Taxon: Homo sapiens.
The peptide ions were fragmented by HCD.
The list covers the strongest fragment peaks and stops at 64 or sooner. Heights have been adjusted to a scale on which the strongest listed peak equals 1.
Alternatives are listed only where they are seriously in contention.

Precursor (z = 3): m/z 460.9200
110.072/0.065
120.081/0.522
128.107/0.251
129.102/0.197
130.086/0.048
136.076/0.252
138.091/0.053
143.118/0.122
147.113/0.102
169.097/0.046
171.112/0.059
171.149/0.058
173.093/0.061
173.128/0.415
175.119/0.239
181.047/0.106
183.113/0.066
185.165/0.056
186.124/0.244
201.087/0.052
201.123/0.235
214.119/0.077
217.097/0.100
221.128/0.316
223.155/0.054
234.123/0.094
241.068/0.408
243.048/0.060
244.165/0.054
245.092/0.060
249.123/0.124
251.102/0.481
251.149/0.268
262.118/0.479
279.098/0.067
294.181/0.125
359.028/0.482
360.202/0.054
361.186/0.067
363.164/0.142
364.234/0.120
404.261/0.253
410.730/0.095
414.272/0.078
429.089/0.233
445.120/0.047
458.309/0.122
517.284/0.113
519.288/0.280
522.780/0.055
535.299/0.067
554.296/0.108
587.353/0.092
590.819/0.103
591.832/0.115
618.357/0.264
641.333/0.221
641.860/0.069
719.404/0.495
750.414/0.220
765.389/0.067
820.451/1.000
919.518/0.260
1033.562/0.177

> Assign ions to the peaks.
175.119 = y1; 404.261 = y3; 519.288 = y4; 618.357 = y5; 719.404 = y6; 360.202 = y6 2+; 820.451 = y7; 410.730 = y7 2+; 919.518 = y8; 1033.562 = y9; 517.284 = y9 2+; 590.819 = y10 2+; 201.123 = b2; 183.113 = b2-H2O; 173.128 = a2; 186.124 = int(NV-CO); 214.119 = int(NV); 221.128 = int(TF-CO); 234.123 = int(FN-CO); 249.123 = int(TF); 262.118 = int(FN); 361.186 = int(FNV); 363.164 = int(TFN); 120.081 = imm. F

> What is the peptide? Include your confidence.
VTFNVTTVDTKR
Posterior probability: 99%

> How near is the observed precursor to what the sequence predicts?
By calculation the m/z is 460.9209, which means an error of -2.0 ppm.

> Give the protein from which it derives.
Chloride intracellular channel protein 1 (CLIC1, O00299), residues 39 to 50.